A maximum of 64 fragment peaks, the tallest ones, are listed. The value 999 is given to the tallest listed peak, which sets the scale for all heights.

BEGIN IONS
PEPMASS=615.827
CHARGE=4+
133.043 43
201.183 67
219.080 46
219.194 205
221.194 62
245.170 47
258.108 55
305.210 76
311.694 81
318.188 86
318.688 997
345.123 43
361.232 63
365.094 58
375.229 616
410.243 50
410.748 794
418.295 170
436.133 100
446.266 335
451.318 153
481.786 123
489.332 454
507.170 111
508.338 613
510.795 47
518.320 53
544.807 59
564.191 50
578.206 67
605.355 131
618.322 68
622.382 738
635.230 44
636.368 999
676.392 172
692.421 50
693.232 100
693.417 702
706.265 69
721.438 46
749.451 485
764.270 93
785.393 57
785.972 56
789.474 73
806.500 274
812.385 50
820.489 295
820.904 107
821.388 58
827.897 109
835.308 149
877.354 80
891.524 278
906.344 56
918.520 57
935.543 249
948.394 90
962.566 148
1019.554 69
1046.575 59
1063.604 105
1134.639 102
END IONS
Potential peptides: {"[iTRAQ8plex]-LAM[Oxidation]LAAAGC[Carbamidomethyl]M[Oxidation]AQELANGK[iTRAQ8plex]": 0.99}
Chemical formula: C89[13C]14H178N28[15N]2O32S3
Bonds covered: 15 of 17
Source protein: Protein fucoxanthin chlorophyll a/c protein (Lhcx2, B7FR60)
Taxon: Phaeodactylum tricornutum
Observed mass: 2459.279 Da
Stretches of unproven order: G8-M10
Fragment ions:
451.32	y1
508.34	y2
622.38	y3
311.69	y3^2+
693.42	y4
806.50	y5
935.54	y6
1063.60	y7
1134.64	y8
820.90	y13^2+
418.30	b1
489.33	b2
636.37	b3
749.45	b4
820.49	b5
891.52	b6
962.57	b7
605.36	y3-17
676.39	y4-17
789.47	y5-17
918.52	y6-17
1046.58	y7-17
812.39	y13-17^2+
219.08	int. AM[Oxidation]
258.11	int. QE
365.09	int. GC[Carbamidomethyl]M[Oxidation]
436.13	int. AGC[Carbamidomethyl]M[Oxidation]
507.17	int. C[Carbamidomethyl]M[Oxidation]AQ
133.04	C(cam) immonium
305.21	whole tag

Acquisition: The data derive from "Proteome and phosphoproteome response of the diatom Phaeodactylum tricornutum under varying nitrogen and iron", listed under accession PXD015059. Sampled organism(s): Phaeodactylum tricornutum. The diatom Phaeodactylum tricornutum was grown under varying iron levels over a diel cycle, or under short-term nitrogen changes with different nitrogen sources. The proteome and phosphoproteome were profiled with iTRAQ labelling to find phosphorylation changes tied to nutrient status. Conditions of this sample: material: cells. Peptides were generated by digestion with trypsin. Instrument of acquisition: LTQ Orbitrap Velos.